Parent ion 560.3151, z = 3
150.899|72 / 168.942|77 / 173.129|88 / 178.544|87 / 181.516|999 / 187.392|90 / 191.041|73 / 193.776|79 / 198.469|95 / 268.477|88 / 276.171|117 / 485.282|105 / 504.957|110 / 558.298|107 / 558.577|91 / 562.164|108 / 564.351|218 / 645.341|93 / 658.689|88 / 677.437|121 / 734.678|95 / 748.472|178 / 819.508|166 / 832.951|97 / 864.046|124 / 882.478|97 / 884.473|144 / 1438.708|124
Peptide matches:
1) M(ox)KAANLSQAAIAAFKK (good, 90%)
Modifications: oxidation on M1 | Molecular formula: C74H127N21O21S | Calculated mass: 1677.9236 Da | Backbone bonds with an ion: 5 of 15 | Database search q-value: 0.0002 | Source protein: UTP--glucose-1-phosphate uridylyltransferase (CHLRE_04g229700v5, A8ITF3) | Location: 12-27 | Protein's organism: Chlamydomonas reinhardtii | Observed mass: 1677.923 Da
Fragment assignments: 564.351: y5 | 677.437: y6 +I | 748.472: y7 +A | 819.508: y8 +A | 645.341: b6 | 558.298: b11(2+)

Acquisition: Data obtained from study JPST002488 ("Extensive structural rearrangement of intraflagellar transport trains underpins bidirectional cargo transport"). Taxon: Chlamydomonas reinhardtii. Experimental condition: strain: CC-4422 (dhc1b-3, mt+); genotype: dhc1b-3 temperature-sensitive dynein-2 heavy chain mutant; material: cilia; treatment: 34 °C for 10 hours, in situ DSSO cross-linking; medium: Tris-acetate-phosphate (TAP); extract: DSSO cross-linked peptides, size exclusion chromatography fraction; fraction: SEC C4. Protease used: trypsin. The peptides were measured on Orbitrap Eclipse.